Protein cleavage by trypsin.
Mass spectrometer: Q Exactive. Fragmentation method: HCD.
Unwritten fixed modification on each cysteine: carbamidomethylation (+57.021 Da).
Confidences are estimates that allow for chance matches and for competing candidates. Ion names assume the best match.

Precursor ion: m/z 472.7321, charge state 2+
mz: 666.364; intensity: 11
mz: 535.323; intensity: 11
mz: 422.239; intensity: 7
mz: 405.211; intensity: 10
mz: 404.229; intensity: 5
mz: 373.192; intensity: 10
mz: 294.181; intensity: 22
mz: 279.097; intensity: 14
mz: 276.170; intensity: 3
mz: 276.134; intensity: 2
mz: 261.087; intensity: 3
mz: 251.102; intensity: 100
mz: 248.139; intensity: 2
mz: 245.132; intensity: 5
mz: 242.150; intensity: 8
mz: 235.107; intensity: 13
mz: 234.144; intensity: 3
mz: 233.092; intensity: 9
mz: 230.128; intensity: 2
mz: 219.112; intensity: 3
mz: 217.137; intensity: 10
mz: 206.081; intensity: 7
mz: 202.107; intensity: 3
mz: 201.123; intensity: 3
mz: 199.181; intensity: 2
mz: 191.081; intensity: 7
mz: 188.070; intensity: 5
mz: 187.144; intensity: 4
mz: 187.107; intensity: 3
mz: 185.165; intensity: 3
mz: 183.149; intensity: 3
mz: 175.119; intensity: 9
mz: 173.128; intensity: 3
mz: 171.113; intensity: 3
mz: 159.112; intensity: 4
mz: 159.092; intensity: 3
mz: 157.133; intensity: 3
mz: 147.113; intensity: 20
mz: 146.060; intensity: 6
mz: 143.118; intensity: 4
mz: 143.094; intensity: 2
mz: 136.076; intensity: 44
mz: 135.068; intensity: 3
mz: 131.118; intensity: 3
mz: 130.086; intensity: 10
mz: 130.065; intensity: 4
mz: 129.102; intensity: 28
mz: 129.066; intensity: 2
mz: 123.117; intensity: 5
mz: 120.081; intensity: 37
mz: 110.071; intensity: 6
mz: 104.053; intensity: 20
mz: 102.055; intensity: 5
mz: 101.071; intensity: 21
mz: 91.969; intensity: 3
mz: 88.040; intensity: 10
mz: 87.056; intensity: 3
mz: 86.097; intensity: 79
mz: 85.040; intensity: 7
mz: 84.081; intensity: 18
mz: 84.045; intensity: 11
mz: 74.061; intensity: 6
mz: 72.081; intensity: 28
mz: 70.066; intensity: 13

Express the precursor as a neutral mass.
943.450 Da, from (m/z − 1.00728) × 2.

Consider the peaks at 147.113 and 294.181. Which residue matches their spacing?
A difference of 147.068 is observed; it matches phenylalanine (F), residue mass 147.068.

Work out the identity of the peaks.
y1	147.113
y2	294.181
y3	422.239
y4	535.323
y5	666.364
b2	279.097
y1-18	129.102
y1-17	130.086
y2-18	276.170
y3-18	404.229
y3-17	405.211
b2-18	261.087
a1	88.040
a2	251.102
internal ML-28	217.137
internal LQ	242.150
internal ML	245.132
internal QF-28	248.139
internal QF	276.134
internal MLQ	373.192
Q-17 immonium	84.045
K-17 immonium	84.081
L/I immonium	86.097
Q immonium	101.071
M immonium	104.053
F immonium	120.081
Y immonium	136.076

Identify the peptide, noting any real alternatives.
DYMLQFK (good)

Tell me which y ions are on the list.
y1, y2, y3, y4 and y5.